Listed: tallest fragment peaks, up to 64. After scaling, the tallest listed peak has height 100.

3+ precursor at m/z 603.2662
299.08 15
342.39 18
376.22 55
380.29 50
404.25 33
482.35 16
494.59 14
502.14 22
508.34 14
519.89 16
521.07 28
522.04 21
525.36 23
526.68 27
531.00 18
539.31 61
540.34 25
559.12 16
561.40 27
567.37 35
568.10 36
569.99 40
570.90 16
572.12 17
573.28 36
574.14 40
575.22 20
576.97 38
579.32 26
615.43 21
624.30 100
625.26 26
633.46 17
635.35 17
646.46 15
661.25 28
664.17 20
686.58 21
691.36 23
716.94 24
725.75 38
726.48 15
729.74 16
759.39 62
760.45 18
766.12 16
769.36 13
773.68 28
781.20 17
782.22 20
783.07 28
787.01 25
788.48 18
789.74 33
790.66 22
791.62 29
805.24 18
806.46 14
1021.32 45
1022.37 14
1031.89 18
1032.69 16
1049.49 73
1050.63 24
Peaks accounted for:
ion	m/z
y3	376.22
y4	539.31
y6	759.39
y6^2	380.29
y8^2	502.14
y9^2	559.12
b3	342.39
b5	691.36
b8	1049.49
b8^2	525.36
b10^2	635.35
b11^2	716.94
y5-NH3	579.32
b6-H2O	788.48
y4 13C	540.34
b8 13C	1050.63
Assignment: [Formyl]-LISWYDNEYGYSNR, 0.45; alternatively LIS[Formyl]WYDNEYGYSNR, 0.40; alternatively another sequence or form, 0.15
Localization is not certain.
Precursor neutral mass: 1806.777 Da

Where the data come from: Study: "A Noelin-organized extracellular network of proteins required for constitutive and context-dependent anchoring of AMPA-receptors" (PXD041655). Species in the dataset: Mus musculus and Rattus norvegicus. Sample conditions: method: Orbitrap Elite, nanoLC-MS/MS, CID top-10, positive; genotype: wild type; treatment: affinity purification with anti-GluA1-4 antibody mix. Digestion of the proteins employed trypsin. Ions fragmented via CID. MS2 resolution: low (0.5 m/z tolerance).